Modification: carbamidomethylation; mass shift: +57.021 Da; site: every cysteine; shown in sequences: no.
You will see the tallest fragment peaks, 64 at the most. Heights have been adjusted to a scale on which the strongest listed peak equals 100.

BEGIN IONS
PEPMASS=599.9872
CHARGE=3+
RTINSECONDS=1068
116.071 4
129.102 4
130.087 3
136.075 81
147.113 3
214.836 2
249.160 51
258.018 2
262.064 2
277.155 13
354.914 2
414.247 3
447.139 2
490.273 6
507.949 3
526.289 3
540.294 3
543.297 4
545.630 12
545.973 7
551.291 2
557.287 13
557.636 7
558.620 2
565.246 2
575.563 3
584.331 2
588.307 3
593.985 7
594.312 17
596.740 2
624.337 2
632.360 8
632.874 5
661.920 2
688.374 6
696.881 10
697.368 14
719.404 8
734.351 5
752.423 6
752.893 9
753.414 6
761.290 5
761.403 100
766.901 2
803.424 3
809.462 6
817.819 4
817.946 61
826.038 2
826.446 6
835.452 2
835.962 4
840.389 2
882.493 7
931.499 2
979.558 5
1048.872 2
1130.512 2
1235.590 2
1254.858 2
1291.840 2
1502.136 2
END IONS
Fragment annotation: {"147.113": "y1 +K", "719.404": "y6", "696.881": "y11^2", "761.403": "y12^2 +E", "817.946": "y13^2 +L", "545.630": "y13^3", "277.155": "b2 +YL", "129.102": "y1-H2O", "130.087": "y1-NH3", "688.374": "y11-NH3^2", "1235.590": "b10-H2O", "752.893": "b12-H2O^2", "249.160": "a2", "593.985": "parent-H2O^3", "594.312": "parent-NH3^3", "414.247": "internal-ERK", "136.075": "imm. Y"}
Assignment: YLEERKPYSSRLEK
Conf.: 99%
PTMs: none
Elemental formula: C80H128N22O25
Theoretical neutral mass: 1796.9421 Da
Share of listed intensity explained: 67%
Backbone bonds with an ion: 5 of 13
Protein: Protein phosphatase 1 regulatory subunit 12A (PPP1R12A, O14974)
Species: Homo sapiens
Observed mass: 1796.940 Da

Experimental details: The material is from Homo sapiens. Spectra were acquired by HCD fragmentation.